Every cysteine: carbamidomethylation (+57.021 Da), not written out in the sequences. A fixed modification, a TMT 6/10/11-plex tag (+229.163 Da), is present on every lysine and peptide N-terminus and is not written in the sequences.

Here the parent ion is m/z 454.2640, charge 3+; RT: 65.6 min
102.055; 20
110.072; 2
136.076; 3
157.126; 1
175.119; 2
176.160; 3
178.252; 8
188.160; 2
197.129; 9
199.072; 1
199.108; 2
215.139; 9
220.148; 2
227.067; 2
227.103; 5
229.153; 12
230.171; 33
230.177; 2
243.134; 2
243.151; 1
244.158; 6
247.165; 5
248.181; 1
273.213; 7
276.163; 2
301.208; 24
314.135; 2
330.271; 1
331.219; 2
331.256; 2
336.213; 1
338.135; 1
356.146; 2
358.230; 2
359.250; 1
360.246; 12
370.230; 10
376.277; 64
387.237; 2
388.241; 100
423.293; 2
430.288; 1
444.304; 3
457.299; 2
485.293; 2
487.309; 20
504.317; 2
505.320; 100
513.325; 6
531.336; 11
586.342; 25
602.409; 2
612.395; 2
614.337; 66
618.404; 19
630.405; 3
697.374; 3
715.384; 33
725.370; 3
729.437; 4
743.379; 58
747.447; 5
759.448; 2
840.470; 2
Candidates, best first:
* ASPEEIEK - 0.99
Elemental formula: C54[13C]8H103N11[15N]2O20
Matched intensity: 86%
Backbone bonds with an ion: 7 of 7
Organism: Desulfitobacterium hafniense
Measured neutral mass: 1359.770 Da
Order not fixed by the main ion series: none
Labelled peaks: y_2 = 505.320 | b_2 = 388.241 | b_4 = 614.337 | y_1 = 376.277 | b_5 = 743.379 | a_5 = 715.384 | whole tag = 230.171 | a_4 = 586.342 | b_1 = 301.208 | y_2-18 = 487.309 | Imm-E = 102.055 | y_3 = 618.404 | a_2 = 360.246 | b_2-18 = 370.230 | int. EI-28 = 215.139 | a_1 = 273.213 | y_2-18^2 = 244.158 | int. PE = 227.103 | y_4 = 747.447 | y_4-18 = 729.437 | b_5-18 = 725.370 | int. PE-28 = 199.108 | int. PEE = 356.146 | int. EI = 243.134 | a_3 = 457.299 | int. SPE = 314.135 | b_3 = 485.293 | int. PEE-18 = 338.135 | y_1-17 = 359.250

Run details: The sample was taken from Desulfitobacterium hafniense DCB-2. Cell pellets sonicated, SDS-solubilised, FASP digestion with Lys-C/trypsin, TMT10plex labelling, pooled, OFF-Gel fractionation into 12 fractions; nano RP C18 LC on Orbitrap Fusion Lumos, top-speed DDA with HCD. Recorded for this sample: strain: DCB-2; material: cells; extract: OFF-Gel peptide fraction; fraction: 01. Peptides were produced with trypsin as the protease. Instrument used: Orbitrap Fusion Lumos. Fragmentation used: HCD.